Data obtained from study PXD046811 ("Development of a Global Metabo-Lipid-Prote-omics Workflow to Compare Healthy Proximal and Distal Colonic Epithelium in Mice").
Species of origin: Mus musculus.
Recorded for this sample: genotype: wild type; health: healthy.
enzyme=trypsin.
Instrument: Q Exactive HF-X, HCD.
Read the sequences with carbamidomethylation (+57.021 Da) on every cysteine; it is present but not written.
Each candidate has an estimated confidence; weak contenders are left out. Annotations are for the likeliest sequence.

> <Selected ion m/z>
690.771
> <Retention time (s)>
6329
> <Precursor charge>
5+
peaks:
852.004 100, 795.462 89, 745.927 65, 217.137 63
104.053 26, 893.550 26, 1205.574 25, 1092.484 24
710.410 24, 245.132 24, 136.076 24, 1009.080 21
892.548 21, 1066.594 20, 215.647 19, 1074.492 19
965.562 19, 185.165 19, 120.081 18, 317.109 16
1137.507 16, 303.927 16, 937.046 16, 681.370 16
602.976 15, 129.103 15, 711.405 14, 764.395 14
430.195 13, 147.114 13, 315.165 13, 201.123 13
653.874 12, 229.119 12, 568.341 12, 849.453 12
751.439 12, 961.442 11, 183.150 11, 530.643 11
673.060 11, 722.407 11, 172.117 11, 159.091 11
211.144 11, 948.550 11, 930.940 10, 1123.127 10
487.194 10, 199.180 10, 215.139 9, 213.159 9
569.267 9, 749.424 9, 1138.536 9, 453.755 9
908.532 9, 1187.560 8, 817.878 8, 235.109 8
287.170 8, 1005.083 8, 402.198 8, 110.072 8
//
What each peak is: 104.05 (M immonium), 110.07 (H immonium), 129.10 (y1-H2O), 136.08 (Y immonium), 147.11 (y1), 183.15 (internal PI-CO), 185.17 (internal IV-CO), 201.12 (internal LD-CO), 211.14 (internal PI), 213.16 (internal IV), 215.14 (internal TI), 217.14 (a2), 229.12 (internal LD), 245.13 (b2), 315.17 (internal SGGI), 317.11 (internal DSGG), 530.64 (y14+++), 568.34 (y15+++), 653.87 (y11++), 673.06 (y19+++), 710.41 (y12++), 711.41 (y20+++), 745.93 (y13++), 795.46 (y14++), 817.88 (b15++), 852.00 (y15++), 908.53 (y16++), 937.05 (y17++), 965.56 (y18++), 1009.08 (y19++), 1066.59 (y20++), 1074.49 (b9-H2O), 1092.48 (b9), 1123.13 (y21++), 1187.56 (b10-H2O), 1205.57 (b10)
Likeliest peptide: MLEGPHYYTILDSGGIIVAIEHSNRPINVIK
Probability: 90%
Theoretical neutral mass: 3448.8177 Da | Matched intensity: 70% | Bond coverage: 14 of 30 | Measured neutral mass: 3448.819 Da | Order taken from the database: M1-L2, E3-T9, E21-I30